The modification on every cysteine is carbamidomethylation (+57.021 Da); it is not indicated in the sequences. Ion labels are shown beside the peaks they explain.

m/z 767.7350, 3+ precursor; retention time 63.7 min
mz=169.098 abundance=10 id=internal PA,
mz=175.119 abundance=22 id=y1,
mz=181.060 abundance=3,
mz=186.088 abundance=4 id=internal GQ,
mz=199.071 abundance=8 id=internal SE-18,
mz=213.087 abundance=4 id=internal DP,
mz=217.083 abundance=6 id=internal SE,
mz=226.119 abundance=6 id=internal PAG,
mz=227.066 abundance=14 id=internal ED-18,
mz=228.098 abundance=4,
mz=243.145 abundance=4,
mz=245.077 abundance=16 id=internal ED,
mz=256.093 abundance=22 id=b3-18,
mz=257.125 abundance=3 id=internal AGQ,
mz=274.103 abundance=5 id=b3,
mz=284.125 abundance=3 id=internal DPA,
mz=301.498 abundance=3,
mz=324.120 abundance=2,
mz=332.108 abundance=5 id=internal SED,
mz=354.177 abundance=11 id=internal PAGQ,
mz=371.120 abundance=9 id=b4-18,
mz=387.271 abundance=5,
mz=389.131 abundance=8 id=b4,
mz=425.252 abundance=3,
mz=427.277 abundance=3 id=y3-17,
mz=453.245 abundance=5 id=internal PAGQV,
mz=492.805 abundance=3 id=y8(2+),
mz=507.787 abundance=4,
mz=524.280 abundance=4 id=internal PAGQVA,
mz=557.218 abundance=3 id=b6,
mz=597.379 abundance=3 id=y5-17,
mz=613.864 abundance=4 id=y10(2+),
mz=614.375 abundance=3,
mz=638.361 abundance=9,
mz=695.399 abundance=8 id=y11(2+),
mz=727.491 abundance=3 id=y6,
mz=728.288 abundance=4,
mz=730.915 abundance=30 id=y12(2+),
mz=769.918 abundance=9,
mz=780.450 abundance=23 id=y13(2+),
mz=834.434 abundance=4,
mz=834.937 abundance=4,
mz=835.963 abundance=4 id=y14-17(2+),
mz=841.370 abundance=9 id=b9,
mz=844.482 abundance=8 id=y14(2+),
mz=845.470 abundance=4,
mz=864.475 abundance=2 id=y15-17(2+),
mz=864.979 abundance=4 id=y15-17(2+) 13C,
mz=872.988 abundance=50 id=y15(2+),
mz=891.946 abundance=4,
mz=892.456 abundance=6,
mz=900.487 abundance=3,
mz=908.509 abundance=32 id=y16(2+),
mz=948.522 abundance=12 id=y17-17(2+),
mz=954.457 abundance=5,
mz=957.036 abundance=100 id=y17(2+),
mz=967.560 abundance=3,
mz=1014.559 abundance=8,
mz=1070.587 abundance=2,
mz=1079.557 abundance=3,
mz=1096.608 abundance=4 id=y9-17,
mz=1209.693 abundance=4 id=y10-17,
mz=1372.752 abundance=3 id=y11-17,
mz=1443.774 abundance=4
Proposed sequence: GSEDPAGQVAYLEQEIAVLRR
Chance of being right: 99%
Modified residues: none; Mass error: +3.1 ppm; Intensity explained: 82%; Bonds covered: 12 of 20; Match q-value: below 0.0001; From protein: AAA ATPase forming ring-shaped complexes (arc, A0ABY6I318); Position in protein: 17-37; Residues the ladder does not order: G1-E3, L12-E13, Q14-E15, I16-R20

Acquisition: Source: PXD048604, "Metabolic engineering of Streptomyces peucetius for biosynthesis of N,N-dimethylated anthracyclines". Organism: Streptomyces peucetius subsp. caesius. Peptides were produced with trypsin as the protease. Instrument and fragmentation method: Q Exactive HF, HCD.